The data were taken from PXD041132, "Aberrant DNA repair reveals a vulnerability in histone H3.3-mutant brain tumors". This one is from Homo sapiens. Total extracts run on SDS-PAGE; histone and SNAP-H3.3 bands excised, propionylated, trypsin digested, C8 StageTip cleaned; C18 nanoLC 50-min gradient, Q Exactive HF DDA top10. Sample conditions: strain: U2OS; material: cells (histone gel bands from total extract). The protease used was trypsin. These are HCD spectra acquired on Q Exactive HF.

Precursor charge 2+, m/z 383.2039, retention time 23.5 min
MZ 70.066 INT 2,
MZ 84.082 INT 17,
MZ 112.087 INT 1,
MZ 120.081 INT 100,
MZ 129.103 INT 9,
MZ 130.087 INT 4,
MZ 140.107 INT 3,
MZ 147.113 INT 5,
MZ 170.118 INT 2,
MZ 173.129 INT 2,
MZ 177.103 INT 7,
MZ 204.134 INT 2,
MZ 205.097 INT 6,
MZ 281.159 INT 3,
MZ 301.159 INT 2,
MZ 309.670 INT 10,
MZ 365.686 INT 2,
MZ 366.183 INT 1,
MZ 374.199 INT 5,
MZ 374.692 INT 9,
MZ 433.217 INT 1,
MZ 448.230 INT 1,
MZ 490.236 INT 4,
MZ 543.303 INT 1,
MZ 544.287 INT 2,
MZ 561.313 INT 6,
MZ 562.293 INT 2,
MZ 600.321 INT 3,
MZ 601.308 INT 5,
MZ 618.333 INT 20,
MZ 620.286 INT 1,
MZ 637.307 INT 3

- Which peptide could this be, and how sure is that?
  FGSRNGK
How sure: 99%

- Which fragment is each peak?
  84.082: immonium K-NH3 | 112.087: immonium R-NH3 | 120.081: immonium F | 129.103: y1-H2O | 130.087: y1-NH3 | 147.113: y1 | 177.103: a2 | 204.134: y2 | 205.097: b2 | 281.159: y5 2+ | 301.159: y6-NH3 2+ | 309.670: y6 2+ | 374.199: prec-H2O 2+ | 374.692: prec-NH3 2+ | 448.230: b4 | 543.303: y5-H2O | 544.287: y5-NH3 | 561.313: y5 | 600.321: y6-H2O | 601.308: y6-NH3 | 618.333: y6

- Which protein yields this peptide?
  Peptidyl-prolyl cis-trans isomerase A (PPIA, P62937), residues 145 to 151.

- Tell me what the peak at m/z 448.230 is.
  m/z 448.230 is b4: the first 4 residues (FGSR), charge 1+.

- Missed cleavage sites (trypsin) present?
  1 skipped, after R4.